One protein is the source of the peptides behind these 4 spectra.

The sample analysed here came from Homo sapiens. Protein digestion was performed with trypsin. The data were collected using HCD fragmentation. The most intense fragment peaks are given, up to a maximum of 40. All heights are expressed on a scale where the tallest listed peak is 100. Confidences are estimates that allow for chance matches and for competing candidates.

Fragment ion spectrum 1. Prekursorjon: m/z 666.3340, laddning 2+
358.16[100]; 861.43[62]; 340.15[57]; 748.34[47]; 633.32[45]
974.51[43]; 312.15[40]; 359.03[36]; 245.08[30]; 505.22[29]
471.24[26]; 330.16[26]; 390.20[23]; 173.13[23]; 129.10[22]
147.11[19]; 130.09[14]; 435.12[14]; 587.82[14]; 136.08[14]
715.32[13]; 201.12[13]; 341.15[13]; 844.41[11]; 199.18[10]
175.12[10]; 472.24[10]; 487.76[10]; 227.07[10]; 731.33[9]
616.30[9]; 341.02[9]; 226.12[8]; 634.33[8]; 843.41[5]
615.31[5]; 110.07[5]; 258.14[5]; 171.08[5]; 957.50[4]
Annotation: 147.11 y1 +K | 390.20 y3 +NE | 505.22 y4 +D | 633.32 y5 +K | 748.34 y6 +D | 861.43 y7 +L | 974.51 y8 +L | 487.76 y8 2+ | 587.82 y10 2+ +SL | 245.08 b2 +[Acetyl]-DS | 358.16 b3 +L | 471.24 b4 +L | 129.10 y1-H2O | 130.09 y1-NH3 | 258.14 y2-H2O | 615.31 y5-H2O | 843.41 y7-H2O | 844.41 y7-NH3 | 227.07 b2-H2O | 340.15 b3-H2O | 330.16 a3 | 173.13 internal SL-CO | 201.12 internal SL | 472.24 internal LDKD
Matches:
* [Acetyl]-DSLLLDKDNEK	almost certain, 99%

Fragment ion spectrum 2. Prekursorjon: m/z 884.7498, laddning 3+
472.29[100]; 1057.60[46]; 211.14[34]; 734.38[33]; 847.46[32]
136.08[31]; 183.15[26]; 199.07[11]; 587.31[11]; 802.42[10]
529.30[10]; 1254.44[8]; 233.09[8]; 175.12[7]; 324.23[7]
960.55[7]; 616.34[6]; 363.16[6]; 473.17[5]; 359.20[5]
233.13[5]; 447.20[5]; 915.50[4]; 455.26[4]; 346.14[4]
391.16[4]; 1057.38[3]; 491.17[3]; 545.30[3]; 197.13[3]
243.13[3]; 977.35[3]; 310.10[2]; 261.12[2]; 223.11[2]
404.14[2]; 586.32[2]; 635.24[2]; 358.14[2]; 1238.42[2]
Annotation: 175.12 y1 +R | 472.29 y4 +PVT | 587.31 y5 +D | 734.38 y6 +F | 847.46 y7 +I | 960.55 y8 +L | 1057.60 y9 +P | 529.30 y9 2+ | 404.14 b3 +[Gln->pyro-Glu]-QEY | 491.17 b4 +S | 977.35 b8 | 1254.44 b10 +NY | 455.26 y4-NH3 | 473.17 b4-H2O | 183.15 internal PL-CO | 197.13 internal VP | 211.14 internal PL | 243.13 internal IE | 324.23 internal PLI | 358.14 internal ENN | 586.32 internal PLIFD | 136.08 imm(Y)
Matches:
* [Gln->pyro-Glu]-QEYSENNENYIEVPLIFDPVTR	almost certain, 99%

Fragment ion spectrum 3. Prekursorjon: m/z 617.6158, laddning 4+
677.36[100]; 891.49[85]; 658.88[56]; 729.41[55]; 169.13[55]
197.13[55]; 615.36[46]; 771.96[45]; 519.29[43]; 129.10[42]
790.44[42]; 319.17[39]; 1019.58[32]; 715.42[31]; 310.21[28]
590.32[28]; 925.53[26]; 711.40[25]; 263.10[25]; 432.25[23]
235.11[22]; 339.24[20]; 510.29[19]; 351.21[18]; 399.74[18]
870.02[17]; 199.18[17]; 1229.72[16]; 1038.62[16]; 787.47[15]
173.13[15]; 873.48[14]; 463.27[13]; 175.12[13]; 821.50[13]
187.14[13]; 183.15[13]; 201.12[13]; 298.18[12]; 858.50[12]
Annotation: 175.12 y1 +R | 319.17 y3 +GS | 432.25 y4 +L | 519.29 y5 +S | 590.32 y6 +A | 677.36 y7 +S | 790.44 y8 +I | 891.49 y9 +T | 1019.58 y10 +K | 510.29 y10 2+ | 1229.72 y12 +PL | 615.36 y12 2+ | 658.88 y13 2+ +S | 715.42 y14 2+ +I | 771.96 y15 2+ +I | 821.50 y16 2+ +V | 870.02 y17 2+ +P | 129.10 b2 2+ +KK | 729.41 b6 | 925.53 b8 +PV | 463.27 b8 2+ | 1038.62 b9 +I | 873.48 y9-H2O | 711.40 b6-H2O | 169.13 internal PV-CO | 173.13 internal IS-CO | 197.13 internal PV | 201.12 internal IS | 298.18 internal ISP | 310.21 internal IPV | 339.24 internal PLK
Matches:
* KKEETIPVIISPLKTISASLGSR	almost certain, 99%

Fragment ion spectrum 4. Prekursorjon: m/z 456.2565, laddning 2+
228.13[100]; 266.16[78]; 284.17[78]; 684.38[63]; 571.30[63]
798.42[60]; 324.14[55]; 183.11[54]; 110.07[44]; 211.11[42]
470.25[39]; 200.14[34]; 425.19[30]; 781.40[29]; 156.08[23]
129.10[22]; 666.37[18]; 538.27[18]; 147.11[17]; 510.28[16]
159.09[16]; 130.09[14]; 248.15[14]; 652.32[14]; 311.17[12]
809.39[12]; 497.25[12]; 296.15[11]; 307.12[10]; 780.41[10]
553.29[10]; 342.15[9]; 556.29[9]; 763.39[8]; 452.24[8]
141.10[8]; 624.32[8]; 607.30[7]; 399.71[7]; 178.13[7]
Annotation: 147.11 y1 +K | 284.17 y2 +H | 470.25 y3 +W | 571.30 y4 +T | 684.38 y5 +L | 798.42 y6 +N | 399.71 y6 2+ | 228.13 b2 +IN | 129.10 y1-H2O | 130.09 y1-NH3 | 266.16 y2-H2O | 452.24 y3-H2O | 553.29 y4-H2O | 666.37 y5-H2O | 780.41 y6-H2O | 781.40 y6-NH3 | 211.11 b2-NH3 | 200.14 a2 | 296.15 internal WH-CO | 324.14 internal WH | 425.19 internal TWH | 538.27 internal LTWH | 110.07 imm(H) | 159.09 imm(W)
Matches:
* INLTWHK	almost certain, 99%

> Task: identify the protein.
Interleukin-1 receptor type 2 (IL1R2, P27930).

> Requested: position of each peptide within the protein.
INLTWHK (65-71), DSLLLDKDNEK (172-182), KKEETIPVIISPLKTISASLGSR (231-253), QEYSENNENYIEVPLIFDPVTR (296-317).

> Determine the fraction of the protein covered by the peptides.
63 of the 398 residues, or 16%.